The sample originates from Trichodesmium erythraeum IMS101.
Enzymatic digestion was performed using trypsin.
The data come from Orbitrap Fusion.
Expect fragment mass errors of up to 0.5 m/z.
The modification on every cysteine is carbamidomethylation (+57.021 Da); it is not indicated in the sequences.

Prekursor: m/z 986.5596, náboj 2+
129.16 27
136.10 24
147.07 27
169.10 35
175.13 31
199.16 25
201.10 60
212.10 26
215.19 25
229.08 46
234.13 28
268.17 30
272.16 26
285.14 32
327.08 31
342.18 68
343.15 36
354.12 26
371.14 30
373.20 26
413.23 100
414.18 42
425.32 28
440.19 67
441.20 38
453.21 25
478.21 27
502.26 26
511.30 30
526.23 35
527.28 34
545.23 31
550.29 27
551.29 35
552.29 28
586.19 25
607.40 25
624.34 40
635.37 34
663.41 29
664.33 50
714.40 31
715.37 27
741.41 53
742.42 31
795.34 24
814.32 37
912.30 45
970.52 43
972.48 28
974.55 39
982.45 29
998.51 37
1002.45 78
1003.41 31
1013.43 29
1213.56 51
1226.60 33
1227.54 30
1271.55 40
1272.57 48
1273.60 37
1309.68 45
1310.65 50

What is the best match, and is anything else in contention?
DLLAIHPEIPNLDAILSK - firm, 99%

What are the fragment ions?
413.23 -> b4, 1002.45 -> b9, 342.18 -> b3, 201.10 -> a2, 1213.56 -> b11, 229.08 -> b2, 1309.68 -> y12, 970.52 -> y9, 526.23 -> b5, 635.37 -> a6, 1003.41 -> b9 iso1, 663.41 -> b6, 234.13 -> y2, 550.29 -> b10^2, 129.16 -> y1-H2O, 147.07 -> y1, 212.10 -> b2-NH3

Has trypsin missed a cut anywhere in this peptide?
No missed cleavages.

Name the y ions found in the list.
y1, y2, y9 and y12.